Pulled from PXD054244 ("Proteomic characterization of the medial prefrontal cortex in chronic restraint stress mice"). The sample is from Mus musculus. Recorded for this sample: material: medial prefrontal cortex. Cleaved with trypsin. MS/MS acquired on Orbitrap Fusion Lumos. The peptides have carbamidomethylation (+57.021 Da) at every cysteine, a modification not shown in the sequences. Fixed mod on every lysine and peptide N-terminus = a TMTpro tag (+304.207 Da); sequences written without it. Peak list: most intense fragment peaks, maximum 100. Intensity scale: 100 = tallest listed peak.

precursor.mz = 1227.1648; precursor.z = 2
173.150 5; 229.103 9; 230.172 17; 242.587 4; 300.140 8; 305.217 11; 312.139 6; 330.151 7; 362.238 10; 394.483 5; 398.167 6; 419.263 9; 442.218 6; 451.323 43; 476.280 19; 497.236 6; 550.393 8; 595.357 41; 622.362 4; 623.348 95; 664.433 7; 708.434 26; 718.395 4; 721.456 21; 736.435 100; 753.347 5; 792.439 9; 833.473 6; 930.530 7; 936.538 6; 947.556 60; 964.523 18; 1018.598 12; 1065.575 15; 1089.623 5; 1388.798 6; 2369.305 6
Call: GGGFLPMTPMAAAPEGNVK
Confidence: very strong, 99%
Modifications: only the fixed ones
Molecular formula: C97[13C]14H179N23[15N]4O30S2
Calculated mass: 2452.3104 Da
Precursor error: +1.9 ppm
Matched intensity: 89%
Protein match: Inositol 1,4,5-trisphosphate-gated calcium channel ITPR1 (Itpr1, P11881)
Protein positions: 938-956
Neutral mass: 2452.315 Da
Fragment annotation: b5 (736.435), b4 (623.348), y6 (947.556), y1 (451.323), a4 (595.357), a5 (708.434), y4 (721.456), b3 (476.280), b7 (964.523), b8 (1065.575), y7 (1018.598), whole tag (305.217), b1 (362.238), b2 (419.263), internal PM (229.103), y2 (550.393), internal PMA (300.140), y3 (664.433), y6-NH3 (930.530), internal PMT (330.151), a7 (936.538), internal PEGNV (497.236), internal PEGN (398.167), b6 (833.473), internal PMT-H2O (312.139), y8 (1089.623)